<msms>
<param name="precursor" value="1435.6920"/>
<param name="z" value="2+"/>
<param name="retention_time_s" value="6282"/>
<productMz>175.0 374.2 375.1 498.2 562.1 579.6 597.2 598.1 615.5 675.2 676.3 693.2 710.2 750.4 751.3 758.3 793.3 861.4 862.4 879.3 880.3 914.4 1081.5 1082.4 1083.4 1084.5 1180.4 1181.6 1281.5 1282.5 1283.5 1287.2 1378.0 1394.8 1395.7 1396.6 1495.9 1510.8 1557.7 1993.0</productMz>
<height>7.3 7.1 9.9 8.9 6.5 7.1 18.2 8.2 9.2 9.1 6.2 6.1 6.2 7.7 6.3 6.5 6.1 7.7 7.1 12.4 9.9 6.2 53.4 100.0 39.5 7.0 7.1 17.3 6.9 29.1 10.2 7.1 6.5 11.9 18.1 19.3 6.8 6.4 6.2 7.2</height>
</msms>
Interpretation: TAEDYLGEPVTEAVITVPAYFN[+0.9840]DAQR
Certainty: low, 55%
Also possible: TAEDYLGEPVTEAVITVPAYFNDAQ[+0.9840]R, very low, 35%
Annotated peaks for the first candidate: 175.0 (y(1)) | 374.2 (y(3)) | 751.3 (y(6)) | 914.4 (y(7)) | 1082.4 (y(9)) | 1181.6 (y(10)) | 1282.5 (y(11)) | 1395.7 (y(12)) | 693.2 (b(6)) | 750.4 (b(7)) | 879.3 (b(8)) | 562.1 (b(5)-H2O) | 675.2 (b(6)-H2O) | 861.4 (b(8)-H2O) | 1083.4 (y(9) isotope) | 1283.5 (y(11) isotope) | 1396.6 (y(12) isotope)

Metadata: Digestion of the proteins employed trypsin. Fragment spectra were generated by HCD and measured on Orbitrap Fusion. Fragment m/z values are accurate only to about 0.5.